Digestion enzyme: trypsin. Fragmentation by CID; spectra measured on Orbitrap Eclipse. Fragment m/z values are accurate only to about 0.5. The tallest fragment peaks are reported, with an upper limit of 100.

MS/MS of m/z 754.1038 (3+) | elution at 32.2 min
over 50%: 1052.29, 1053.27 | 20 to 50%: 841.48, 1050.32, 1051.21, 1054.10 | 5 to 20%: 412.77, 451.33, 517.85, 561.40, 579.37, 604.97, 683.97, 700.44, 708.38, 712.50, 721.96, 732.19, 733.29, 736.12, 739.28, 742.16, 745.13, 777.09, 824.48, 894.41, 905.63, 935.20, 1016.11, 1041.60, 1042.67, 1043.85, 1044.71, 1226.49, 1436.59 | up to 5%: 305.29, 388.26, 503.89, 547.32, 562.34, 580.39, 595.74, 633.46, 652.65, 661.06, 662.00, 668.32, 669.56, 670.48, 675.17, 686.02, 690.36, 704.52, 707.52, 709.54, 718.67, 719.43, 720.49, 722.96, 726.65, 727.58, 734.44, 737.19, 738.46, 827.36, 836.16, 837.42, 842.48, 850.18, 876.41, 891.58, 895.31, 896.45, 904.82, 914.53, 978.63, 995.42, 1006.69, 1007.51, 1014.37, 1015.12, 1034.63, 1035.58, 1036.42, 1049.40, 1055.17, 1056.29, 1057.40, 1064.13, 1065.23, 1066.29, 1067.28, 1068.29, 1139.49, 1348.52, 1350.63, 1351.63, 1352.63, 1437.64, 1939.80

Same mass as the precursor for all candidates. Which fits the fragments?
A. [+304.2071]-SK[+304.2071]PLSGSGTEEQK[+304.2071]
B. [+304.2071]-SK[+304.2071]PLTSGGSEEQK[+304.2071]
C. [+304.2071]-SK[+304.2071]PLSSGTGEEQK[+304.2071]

C
Matched b and y ions stand at 22 for A, 17 for B and 25 for C.

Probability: 99%
Fragment annotation:
y1+	451.33
y2+	579.37
y3+	708.38
y4+	837.42
y5+	894.41
y6+	995.42
y7+	1052.29
y8+	1139.49
y9+	1226.49
y11+	1436.59
y12++	935.20
b2+	824.48
b2++	412.77
b4+	1034.63
b7++	633.46
b8++	683.97
b9++	712.50
b10++	777.09
b11++	841.48
b12++	905.63
y3-H2O+	690.36
y5-H2O+	876.41
y2+ iso1	580.39
y3+ iso1	709.54
y5+ iso1	895.31
b4+ iso1	1035.58
y11+ iso1	1437.64